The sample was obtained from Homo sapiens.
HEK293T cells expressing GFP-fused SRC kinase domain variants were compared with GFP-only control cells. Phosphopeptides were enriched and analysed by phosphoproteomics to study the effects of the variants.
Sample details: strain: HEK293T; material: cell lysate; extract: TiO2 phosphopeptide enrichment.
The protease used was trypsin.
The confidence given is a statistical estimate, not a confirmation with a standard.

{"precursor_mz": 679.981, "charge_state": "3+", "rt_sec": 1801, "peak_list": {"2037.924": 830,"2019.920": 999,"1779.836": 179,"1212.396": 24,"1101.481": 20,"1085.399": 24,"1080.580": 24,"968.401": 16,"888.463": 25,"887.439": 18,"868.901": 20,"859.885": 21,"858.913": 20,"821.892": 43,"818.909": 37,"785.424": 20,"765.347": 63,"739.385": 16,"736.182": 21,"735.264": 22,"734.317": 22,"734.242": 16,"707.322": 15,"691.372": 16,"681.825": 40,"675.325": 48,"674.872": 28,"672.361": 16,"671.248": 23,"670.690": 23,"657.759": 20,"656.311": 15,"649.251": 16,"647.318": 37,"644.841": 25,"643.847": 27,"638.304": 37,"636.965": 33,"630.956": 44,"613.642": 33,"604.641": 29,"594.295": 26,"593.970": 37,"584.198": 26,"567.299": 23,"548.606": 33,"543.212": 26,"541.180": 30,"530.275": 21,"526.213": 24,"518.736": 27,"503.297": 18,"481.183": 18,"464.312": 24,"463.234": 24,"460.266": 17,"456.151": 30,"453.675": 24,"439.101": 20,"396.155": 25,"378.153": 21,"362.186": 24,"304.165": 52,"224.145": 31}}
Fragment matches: 304.165 -> y2 | 396.155 -> b3 | 636.965 -> y15+++ | 643.847 -> y11++ | 647.318 -> precursor-H3PO4+++ | 734.242 -> b5-H2O | 765.347 -> y12++ | 821.892 -> y13++ | 1779.836 -> y14 | 2037.924 -> precursor
Proposed peptide: EEHIY(ph)PTIIGTERDER
Reliability: fairly high
PTMs: phosphorylation on Y5
Molecular formula: C84H133N24O33P
Intensity explained: 36%
Cleavages seen: 6 of 15
Residues the ladder does not order: P6-D14, E15-R16